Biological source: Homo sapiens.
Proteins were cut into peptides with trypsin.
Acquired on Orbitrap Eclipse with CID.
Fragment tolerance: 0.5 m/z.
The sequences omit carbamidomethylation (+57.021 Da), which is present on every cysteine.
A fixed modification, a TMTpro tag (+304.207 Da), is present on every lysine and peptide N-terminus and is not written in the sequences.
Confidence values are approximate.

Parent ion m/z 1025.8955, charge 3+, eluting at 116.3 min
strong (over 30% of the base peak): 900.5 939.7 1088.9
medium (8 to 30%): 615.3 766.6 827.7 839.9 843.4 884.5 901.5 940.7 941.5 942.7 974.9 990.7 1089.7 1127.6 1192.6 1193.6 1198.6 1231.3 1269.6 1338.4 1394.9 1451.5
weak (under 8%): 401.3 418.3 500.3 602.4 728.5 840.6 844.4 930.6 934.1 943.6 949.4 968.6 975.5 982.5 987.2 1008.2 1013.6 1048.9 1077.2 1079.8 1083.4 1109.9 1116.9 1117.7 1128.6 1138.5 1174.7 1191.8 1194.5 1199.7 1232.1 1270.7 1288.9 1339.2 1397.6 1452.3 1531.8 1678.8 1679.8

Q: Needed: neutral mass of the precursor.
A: Neutral mass: 3074.665 Da; formula: (m/z − 1.00728) × 3.

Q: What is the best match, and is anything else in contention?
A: IALSLM(ox)DQPELFQAANLGDLDVLLR (99%)

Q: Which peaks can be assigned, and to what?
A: 401.3 = y3, 418.3 = b1, 500.3 = y4, 602.4 = b3, 615.3 = y5, 728.5 = y6, 766.6 = b11++, 839.9 = b12++, 843.4 = y7, 844.4 = y7 iso1, 900.5 = y8, 901.5 = y8 iso1, 930.6 = b14-H2O++, 939.7 = b14++, 942.7 = y17++, 974.9 = b15++, 1013.6 = y9, 1088.9 = b17++, 1127.6 = y10, 1192.6 = b8, 1193.6 = b8 iso1, 1198.6 = y11, 1199.7 = y11 iso1, 1231.3 = b20++, 1269.6 = y12, 1270.7 = y12 iso1, 1288.9 = b21++, 1338.4 = b22++, 1394.9 = b23++, 1397.6 = y13, 1451.5 = b24++, 1531.8 = b11, 1678.8 = b12, 1679.8 = b12 iso1

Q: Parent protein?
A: PEX5-related protein (PEX5L, Q8IYB4), residues 596 to 620.